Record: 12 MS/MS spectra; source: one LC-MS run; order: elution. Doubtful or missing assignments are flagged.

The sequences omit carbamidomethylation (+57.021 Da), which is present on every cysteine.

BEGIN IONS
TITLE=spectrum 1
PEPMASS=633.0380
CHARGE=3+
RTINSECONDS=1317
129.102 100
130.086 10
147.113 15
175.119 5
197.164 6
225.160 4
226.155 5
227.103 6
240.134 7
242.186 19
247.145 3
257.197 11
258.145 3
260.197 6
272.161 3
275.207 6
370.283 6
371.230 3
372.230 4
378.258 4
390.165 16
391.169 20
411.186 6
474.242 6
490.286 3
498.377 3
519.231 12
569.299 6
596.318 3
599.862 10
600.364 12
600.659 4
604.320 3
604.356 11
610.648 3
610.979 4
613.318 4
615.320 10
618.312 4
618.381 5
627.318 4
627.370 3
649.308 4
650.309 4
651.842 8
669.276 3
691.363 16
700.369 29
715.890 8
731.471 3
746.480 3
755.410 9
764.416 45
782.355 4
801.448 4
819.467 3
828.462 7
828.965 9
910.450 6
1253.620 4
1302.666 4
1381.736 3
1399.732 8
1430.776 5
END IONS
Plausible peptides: {"KLKKPPTDEELKETIK": "99%"}
Monoisotopic mass: 1896.0932 Da
Precursor error: -0.5 ppm
Backbone bonds with an ion: 9 of 15
Species: Homo sapiens
Measured neutral mass: 1896.092 Da
Explained peaks: y1-H2O (129.102); y13++ (764.416); y12++ (700.369); b2 (242.186); y12-H2O++ (691.363); y1 (147.113); y5-H2O (600.364); y1-NH3 (130.086); y13-H2O++ (755.410); y14++ 13C (828.965); y12 (1399.732); y11++ (651.842); y14++ (828.462); y2 (260.197); b3 (370.283); internal PPTD (411.186); y5 (618.381); b2-NH3 (225.160); y11 (1302.666); internal ELK (371.230); internal PPTDEE (669.276); b4 (498.377); b14++ (819.467); y6 (731.471); y4 (490.286); precursor-NH3+++ (627.370)

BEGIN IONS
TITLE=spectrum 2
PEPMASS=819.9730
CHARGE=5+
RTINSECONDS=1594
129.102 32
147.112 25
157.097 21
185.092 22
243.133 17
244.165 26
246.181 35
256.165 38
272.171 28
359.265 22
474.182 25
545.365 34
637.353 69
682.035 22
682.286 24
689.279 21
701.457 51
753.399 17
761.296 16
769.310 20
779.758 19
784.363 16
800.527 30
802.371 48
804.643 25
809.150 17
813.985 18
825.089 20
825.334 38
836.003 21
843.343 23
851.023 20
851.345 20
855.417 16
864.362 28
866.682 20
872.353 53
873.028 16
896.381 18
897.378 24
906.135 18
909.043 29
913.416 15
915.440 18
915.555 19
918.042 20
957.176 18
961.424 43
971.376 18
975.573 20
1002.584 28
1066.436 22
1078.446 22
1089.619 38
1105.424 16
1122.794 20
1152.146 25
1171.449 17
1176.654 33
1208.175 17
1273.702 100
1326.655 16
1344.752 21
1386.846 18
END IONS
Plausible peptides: {"AAIESGHDDHESHM(+15.99)KQNAHGEDDSHAPSSSDVGVSVIVK": "90%"}
Monoisotopic mass: 4094.8260 Da
Precursor error: +0.6 ppm
Backbone bonds with an ion: 16 of 38
Species: Homo sapiens
Measured neutral mass: 4094.829 Da
Explained peaks: y13 (1273.702); y13++ (637.353); b24+++ (872.353); y7 (701.457); b3 (256.165); y11 (1089.619); y2 (246.181); y5 (545.365); y12 (1176.654); y1-H2O (129.102); y8 (800.527); y10 (1002.584); internal PSSSD (474.182); y1 (147.112); b23+++ (843.343); y3 (359.265); y14 (1344.752); b25+++ (918.042); y9 (915.555); b9 (896.381)

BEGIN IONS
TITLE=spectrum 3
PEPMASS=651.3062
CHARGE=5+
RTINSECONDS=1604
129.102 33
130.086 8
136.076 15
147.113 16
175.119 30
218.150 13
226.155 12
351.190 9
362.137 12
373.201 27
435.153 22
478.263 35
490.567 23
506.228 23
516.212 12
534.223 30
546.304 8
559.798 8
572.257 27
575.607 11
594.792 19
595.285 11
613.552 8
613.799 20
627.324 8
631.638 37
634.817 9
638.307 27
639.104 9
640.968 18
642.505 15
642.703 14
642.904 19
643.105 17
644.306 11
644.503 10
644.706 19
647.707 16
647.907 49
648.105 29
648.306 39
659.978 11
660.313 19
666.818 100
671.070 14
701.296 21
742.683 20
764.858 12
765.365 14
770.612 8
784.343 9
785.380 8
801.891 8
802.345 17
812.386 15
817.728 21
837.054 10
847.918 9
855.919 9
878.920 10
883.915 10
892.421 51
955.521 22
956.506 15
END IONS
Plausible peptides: {"NRWDETPKTERDTPGHGSGWAETPRTDR": "90%"}
Monoisotopic mass: 3251.5093 Da
Precursor error: -4.5 ppm
Backbone bonds with an ion: 13 of 27
Species: Homo sapiens
Measured neutral mass: 3251.495 Da
Explained peaks: y12++ (666.818); b15++ (892.421); precursor-NH3^5 (647.907); precursor-NH3^5 13C2 (648.306); y1 (175.119); precursor-NH3^5 13C (648.105); y11++ (638.307); b4 (572.257); y6++ (373.201); y13+++ (490.567); b5 (701.296); y22+++ (817.728); y20+++ (742.683); b17+++ 13C (660.313); y10++ (594.792); b16+++ (640.968); b6 (802.345); precursor-H2O^5 (647.707); y15++ (812.386); b12++ 13C (765.365); internal PK (226.155); b12++ (764.858); b15+++ (595.285); y16+++ (575.607); b17+++ (659.978); b15-NH3++ (883.915); b6-H2O (784.343); y21+++ (785.380); y5-NH3 (627.324)

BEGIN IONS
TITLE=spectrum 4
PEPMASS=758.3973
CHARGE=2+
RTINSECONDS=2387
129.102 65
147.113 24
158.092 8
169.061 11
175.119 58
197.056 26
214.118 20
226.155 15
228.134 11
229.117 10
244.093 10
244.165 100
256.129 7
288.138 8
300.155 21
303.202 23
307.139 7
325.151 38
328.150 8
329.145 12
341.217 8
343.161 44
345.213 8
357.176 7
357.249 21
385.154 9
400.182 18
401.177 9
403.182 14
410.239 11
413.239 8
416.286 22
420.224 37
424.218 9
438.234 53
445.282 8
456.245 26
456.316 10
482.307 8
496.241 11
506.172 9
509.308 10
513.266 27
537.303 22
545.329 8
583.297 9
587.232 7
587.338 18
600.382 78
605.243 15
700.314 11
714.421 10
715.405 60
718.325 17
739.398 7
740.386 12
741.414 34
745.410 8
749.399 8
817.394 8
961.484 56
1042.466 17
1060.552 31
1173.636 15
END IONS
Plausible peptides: {"(+42.01)-DGKLVSESSDVLPK": "98%"}
Monoisotopic mass: 1514.7828 Da
Precursor error: -1.8 ppm
Backbone bonds with an ion: 8 of 13
Species: Homo sapiens
Measured neutral mass: 1514.780 Da
Explained peaks: y2 (244.165); y1-H2O (129.102); y9 (961.484); b4-H2O (438.234); b3 (343.161); b3-H2O (325.151); y10 (1060.552); b4 (456.245); b2-H2O (197.056); y1 (147.113); b5-H2O (537.303); y3 (357.249); b10-H2O (1042.466); y11 (1173.636); y2-H2O (226.155); internal VSES (403.182); y4 (456.316); precursor-H2O++ (749.399); y7 (745.410)

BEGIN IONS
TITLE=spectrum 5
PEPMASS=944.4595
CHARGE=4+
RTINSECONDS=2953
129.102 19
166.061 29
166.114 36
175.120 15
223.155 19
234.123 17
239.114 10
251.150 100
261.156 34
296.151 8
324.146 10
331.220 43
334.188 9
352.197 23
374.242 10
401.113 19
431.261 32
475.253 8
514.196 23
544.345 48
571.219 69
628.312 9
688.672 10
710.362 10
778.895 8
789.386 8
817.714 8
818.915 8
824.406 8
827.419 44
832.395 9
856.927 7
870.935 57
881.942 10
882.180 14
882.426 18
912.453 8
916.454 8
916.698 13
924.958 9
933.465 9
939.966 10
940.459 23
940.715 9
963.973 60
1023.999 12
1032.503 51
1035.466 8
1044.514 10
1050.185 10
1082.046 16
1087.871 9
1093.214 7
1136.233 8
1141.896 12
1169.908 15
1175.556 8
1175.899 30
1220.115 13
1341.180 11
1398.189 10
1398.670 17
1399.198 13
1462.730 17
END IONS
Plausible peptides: {"LHTFESHKDEIFQVHWSPHNETILASSGTDRR": "90%"}
Monoisotopic mass: 3773.8299 Da
Precursor error: -5.6 ppm
Backbone bonds with an ion: 13 of 31
Species: Homo sapiens
Measured neutral mass: 3773.809 Da
Explained peaks: b2 (251.150); y17++ (963.973); y16++ (870.935); y18++ (1032.503); y15++ (827.419); y2 (331.220); y2++ (166.114); y30+++ 13C (1175.899); b3 (352.197); a2 (223.155); b23-NH3++ (1398.670); y19++ (1082.046); y1 (175.120); y29+++ (1141.896); y18-NH3++ (1023.999); internal HT (239.114); precursor-H2O++++ (939.966); y13++ (710.362); y18+++ (688.672); y24++ (1398.189); internal HW (324.146); b15++ (924.958); y8-NH3 (832.395); b3-H2O (334.188); b5 (628.312); y30+++ (1175.556); y15-NH3++ (818.915); internal HW-CO (296.151); y14++ (778.895)

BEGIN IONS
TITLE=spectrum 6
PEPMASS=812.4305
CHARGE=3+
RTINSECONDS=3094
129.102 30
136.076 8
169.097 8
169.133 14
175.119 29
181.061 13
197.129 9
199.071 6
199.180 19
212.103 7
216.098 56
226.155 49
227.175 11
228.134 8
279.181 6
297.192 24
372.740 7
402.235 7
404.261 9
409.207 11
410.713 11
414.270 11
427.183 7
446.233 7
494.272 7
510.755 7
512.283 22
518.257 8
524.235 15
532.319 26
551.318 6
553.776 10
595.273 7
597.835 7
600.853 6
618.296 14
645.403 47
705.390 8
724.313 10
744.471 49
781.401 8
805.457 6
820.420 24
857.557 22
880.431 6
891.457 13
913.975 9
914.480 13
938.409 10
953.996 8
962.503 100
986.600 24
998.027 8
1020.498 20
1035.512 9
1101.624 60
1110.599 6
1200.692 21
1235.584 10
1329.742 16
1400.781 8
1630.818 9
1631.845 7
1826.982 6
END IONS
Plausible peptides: {"SQPKAPPVDDAEVDELVLQTKR": "99%"}
Monoisotopic mass: 2434.2704 Da
Precursor error: -0.3 ppm
Backbone bonds with an ion: 16 of 21
Species: Homo sapiens
Measured neutral mass: 2434.270 Da
Explained peaks: y17++ (962.503); y9 (1101.624); b2 (216.098); y6 (744.471); internal PK (226.155); y5 (645.403); y1 (175.119); y4 (532.319); internal PKA (297.192); y8 (986.600); y7 (857.557); b5 (512.283); y10 (1200.692); y11 (1329.742); internal PPVDD (524.235); internal PV-CO (169.133); b12++ (618.296); y16++ 13C (914.480); internal PPVD (409.207); b11++ (553.776); b12 (1235.584); y16++ (913.975); y14 (1630.818); b10 (1035.512); y3 (404.261); internal PV (197.129); y18++ (998.027); b10++ (518.257); y12 (1400.781); internal AP (169.097); y17-NH3++ (953.996); internal PPVDDA (595.273); y6++ (372.740); b5-H2O (494.272); internal PVDD (427.183); y20++ (1110.599); b2-NH3 (199.071); y10++ (600.853); y9++ (551.318); b8 (805.457)

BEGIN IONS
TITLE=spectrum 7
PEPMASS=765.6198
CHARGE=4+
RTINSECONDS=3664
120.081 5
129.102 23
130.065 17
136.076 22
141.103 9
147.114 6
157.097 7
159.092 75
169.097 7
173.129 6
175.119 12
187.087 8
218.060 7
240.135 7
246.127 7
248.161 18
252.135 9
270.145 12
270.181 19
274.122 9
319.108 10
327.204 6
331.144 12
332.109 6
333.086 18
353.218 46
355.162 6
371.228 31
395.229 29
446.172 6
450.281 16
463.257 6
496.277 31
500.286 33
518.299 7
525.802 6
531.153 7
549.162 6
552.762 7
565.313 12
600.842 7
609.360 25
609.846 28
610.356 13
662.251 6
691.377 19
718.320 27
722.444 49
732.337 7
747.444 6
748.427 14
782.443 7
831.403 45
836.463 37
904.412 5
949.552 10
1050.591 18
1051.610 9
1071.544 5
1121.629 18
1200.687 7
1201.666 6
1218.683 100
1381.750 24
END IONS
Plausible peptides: {"VGDKCSAIWSEDGCIYPATIASIDFKR": "99%"}
Monoisotopic mass: 3058.4528 Da
Precursor error: -0.9 ppm
Backbone bonds with an ion: 13 of 26
Species: Homo sapiens
Measured neutral mass: 3058.450 Da
Explained peaks: y11 (1218.683); Imm-W (159.092); b8 (831.403); y7 (836.463); y11++ (609.846); b7 (718.320); y12 (1381.750); a2 (129.102); Imm-Y (136.076); y12++ (691.377); internal DGC (333.086); y9 (1050.591); y10 (1121.629); y3 (450.281); internal GCI (331.144); internal PAT (270.145); y4 (565.313); y1 (175.119); y8 (949.552); internal CSA (319.108); internal PAT-H2O (252.135); internal PA-CO (141.103); internal CI (274.122); b2 (157.097); internal GC (218.060); internal PA (169.097); b10++ (552.762); internal CI-CO (246.127); y11-H2O++ (600.842); internal DGCI (446.172); internal SED (332.109); y9++ (525.802); y11-NH3 (1201.666); Imm-F (120.081)

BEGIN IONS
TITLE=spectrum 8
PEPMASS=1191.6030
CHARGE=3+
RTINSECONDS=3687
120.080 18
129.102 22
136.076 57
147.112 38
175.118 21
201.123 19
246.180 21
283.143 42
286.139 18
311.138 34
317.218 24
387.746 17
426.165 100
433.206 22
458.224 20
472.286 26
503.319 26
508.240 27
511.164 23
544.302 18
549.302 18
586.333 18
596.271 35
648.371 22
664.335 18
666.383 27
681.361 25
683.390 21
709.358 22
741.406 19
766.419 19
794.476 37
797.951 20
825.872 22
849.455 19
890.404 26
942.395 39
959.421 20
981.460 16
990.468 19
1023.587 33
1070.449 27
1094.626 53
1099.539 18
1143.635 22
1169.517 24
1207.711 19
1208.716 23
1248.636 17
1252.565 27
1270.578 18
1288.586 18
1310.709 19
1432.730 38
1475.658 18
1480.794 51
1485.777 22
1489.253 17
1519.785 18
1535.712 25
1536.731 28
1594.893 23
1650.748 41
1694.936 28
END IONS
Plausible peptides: {"YFDLGLPNRDQTDDQVTIDSALATQKYSVAVK isolated at M+1": "70%", "YFDLGLPNRDQTDDQ(+0.98)VTIDSALATQKYSVAVK": "20%"}
Species: Homo sapiens
Measured neutral mass: 3571.787 Da (M+1 peak)
Explained peaks, assuming the first: b3 (426.165); Imm-Y (136.076); y10 (1094.626); y14 (1480.794); a2 (283.143); b14 (1650.748); y1 (147.112); y7 (794.476); b5 (596.271); b2 (311.138); y9 (1023.587); y16 (1694.936); y6 (666.383); y5 (503.319); b13 (1535.712); a6 (681.361); y3 (317.218); y11 13C (1208.716); y1-H2O (129.102); y6-H2O (648.371); internal FDLG (433.206); b14++ (825.872); b6 (709.358); y2 (246.180); y13++ (683.390); y11 (1207.711); internal VT (201.123); Imm-F (120.080); internal DLG (286.139); y23++ (1248.636); b17-NH3++ (981.460)

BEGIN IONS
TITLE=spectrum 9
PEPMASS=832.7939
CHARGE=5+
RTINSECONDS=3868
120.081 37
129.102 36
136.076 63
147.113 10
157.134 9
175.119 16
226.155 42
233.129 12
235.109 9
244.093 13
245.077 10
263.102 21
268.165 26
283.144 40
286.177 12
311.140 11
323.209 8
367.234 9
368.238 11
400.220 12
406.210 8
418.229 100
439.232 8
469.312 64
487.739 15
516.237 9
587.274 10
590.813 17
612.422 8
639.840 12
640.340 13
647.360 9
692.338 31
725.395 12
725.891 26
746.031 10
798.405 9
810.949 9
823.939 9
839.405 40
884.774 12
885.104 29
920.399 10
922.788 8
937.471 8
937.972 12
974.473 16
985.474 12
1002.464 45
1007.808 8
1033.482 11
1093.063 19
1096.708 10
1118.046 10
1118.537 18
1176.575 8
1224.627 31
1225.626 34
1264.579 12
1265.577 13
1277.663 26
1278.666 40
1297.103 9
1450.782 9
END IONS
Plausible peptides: {"SGYRIDFYFDENPYFENKVLSKEFHLNESGDPSSK isolated at M+1": "90%"}
Monoisotopic mass: 4157.9283 Da
Backbone bonds with an ion: 12 of 34
Species: Homo sapiens
Measured neutral mass: 4158.933 Da (M+1 peak)
Explained peaks: y4 (418.229); Imm-Y (136.076); b8 (1002.464); b7 (839.405); Imm-F (120.081); y1-H2O (129.102); b6 (692.338); y23+++ 13C (885.104); b27+++ (1118.537); a8 (974.473); b10 13C (1265.577); y17++ 13C (937.972); y4-H2O (400.220); y23+++ (884.774); b10 (1264.579); y10 (1033.482); y9 (920.399); y1 (147.113); y5-NH3 (516.237); y17++ (937.471); y24+++ (922.788)

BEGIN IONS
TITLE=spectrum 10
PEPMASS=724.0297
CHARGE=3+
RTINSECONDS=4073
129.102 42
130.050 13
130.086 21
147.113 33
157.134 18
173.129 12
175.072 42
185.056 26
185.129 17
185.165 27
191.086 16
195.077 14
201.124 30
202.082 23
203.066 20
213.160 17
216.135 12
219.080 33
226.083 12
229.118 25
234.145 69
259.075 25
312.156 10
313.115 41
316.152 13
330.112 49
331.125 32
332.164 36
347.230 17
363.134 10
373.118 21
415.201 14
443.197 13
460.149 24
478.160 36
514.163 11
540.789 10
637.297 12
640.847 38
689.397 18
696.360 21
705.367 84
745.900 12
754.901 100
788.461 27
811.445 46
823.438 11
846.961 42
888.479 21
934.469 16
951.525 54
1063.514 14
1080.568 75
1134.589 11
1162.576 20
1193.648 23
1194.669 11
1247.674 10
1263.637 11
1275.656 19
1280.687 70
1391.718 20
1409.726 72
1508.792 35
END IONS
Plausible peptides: {"DSQM(+15.99)ALVESLEYVRGEISK": "99%"}
Monoisotopic mass: 2169.0623 Da
Precursor error: +2.3 ppm
Backbone bonds with an ion: 15 of 18
Species: Homo sapiens
Measured neutral mass: 2169.067 Da
Explained peaks: y13++ (754.901); y12++ (705.367); y9 (1080.568); y12 (1409.726); y11 (1280.687); y2 (234.145); y8 (951.525); y14++ (811.445); y1-H2O (129.102); y15++ (846.961); a2 (175.072); b3-H2O (313.115); y11++ (640.847); b4 (478.160); internal M(+15.99)AL (332.164); y13 (1508.792); internal M(+15.99)A (219.080); y1 (147.113); b3 (331.125); internal SL (201.124); y7 (788.461); internal LV-CO (185.165); b2-H2O (185.056); internal VE (229.118); b4-H2O (460.149); y10 (1193.648); y12-H2O++ (696.360); y1-NH3 (130.086); b2 (203.066); y12-H2O (1391.718); y6 (689.397); internal AL-CO (157.134); y3 (347.230); internal AL (185.129); internal LV (213.160); internal M(+15.99)A-CO (191.086); internal VES (316.152); y2-H2O (216.135); internal SL-CO (173.129); y13-H2O++ (745.900); y9++ (540.789); internal SQM(+15.99) (363.134)

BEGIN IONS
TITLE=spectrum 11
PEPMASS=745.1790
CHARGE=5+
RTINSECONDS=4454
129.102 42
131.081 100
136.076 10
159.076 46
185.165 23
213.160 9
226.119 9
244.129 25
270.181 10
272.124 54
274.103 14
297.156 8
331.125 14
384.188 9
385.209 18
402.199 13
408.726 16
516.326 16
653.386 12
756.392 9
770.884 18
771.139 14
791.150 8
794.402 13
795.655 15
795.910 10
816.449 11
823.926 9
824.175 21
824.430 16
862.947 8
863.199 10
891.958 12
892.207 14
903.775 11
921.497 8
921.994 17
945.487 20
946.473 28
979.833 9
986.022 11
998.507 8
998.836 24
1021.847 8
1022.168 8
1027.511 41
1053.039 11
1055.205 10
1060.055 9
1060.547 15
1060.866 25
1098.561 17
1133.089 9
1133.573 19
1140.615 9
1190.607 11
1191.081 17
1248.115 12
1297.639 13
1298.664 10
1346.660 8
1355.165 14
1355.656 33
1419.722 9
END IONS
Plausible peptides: {"SADGVIVSGVKDVDDFFEHERTFLLEYHNRVK": "99%"}
Monoisotopic mass: 3720.8536 Da
Precursor error: +1.3 ppm
Backbone bonds with an ion: 18 of 31
Species: Homo sapiens
Measured neutral mass: 3720.859 Da
Explained peaks: a2 (131.081); internal DGV (272.124); b2 (159.076); y1-H2O (129.102); y25+++ (1027.511); y21++ 13C (1355.656); y22+++ (946.473); internal KD (244.129); y24+++ 13C (998.836); internal VI-CO (185.165); y7 (945.487); internal DGVI (385.209); y14++ 13C (921.994); y6++ (408.726); y4 (516.326); y26+++ (1060.547); b3 (274.103); b4 (331.125); y21++ (1355.165); y20++ (1297.639); y5 (653.386); y19++ (1248.115); y6 (816.449); y15++ (986.022); y21+++ (903.775); y18++ (1190.607); Imm-Y (136.076); internal GVI (270.181); internal VI (213.160); y17++ (1133.089); y21-NH3++ (1346.660); y24+++ (998.507); y14++ (921.497)

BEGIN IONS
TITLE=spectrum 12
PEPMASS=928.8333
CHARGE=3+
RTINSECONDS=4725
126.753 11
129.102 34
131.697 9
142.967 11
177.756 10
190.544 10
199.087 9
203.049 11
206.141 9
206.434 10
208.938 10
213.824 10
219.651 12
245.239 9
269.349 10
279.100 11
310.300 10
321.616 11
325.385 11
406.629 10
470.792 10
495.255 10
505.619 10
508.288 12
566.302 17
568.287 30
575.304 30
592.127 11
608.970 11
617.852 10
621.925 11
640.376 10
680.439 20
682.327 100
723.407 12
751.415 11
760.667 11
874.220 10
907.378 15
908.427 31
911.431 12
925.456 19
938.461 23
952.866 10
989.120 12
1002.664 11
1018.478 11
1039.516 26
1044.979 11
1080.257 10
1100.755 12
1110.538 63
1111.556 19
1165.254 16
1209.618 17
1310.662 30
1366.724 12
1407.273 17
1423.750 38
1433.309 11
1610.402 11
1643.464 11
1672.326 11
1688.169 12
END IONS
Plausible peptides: {"(+43.01)-GRDPVNPEKLLVITVATAETEGYLR": "90%"}
Monoisotopic mass: 2783.4818 Da
Precursor error: -1.3 ppm
Backbone bonds with an ion: 11 of 24
Species: Homo sapiens
Measured neutral mass: 2783.478 Da
Explained peaks: b6 (682.327); y10 (1110.538); y13 (1423.750); b8 (908.427); b10++ (575.304); y12 (1310.662); b5 (568.287); y9 (1039.516); y8 (938.461); internal PEKLLV (680.439); y11 (1209.618); b10-H2O++ (566.302); y4 (508.288)

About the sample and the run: Organism of origin: Homo sapiens. Sample details: clinical group: histologically normal; time: fetal; material: ovary; extract: basic reversed-phase peptide fractionation; method: basic reversed-phase fractionation, LTQ Orbitrap Elite; fraction: 16. Proteins were digested with trypsin. For these spectra the fragmentation method was HCD.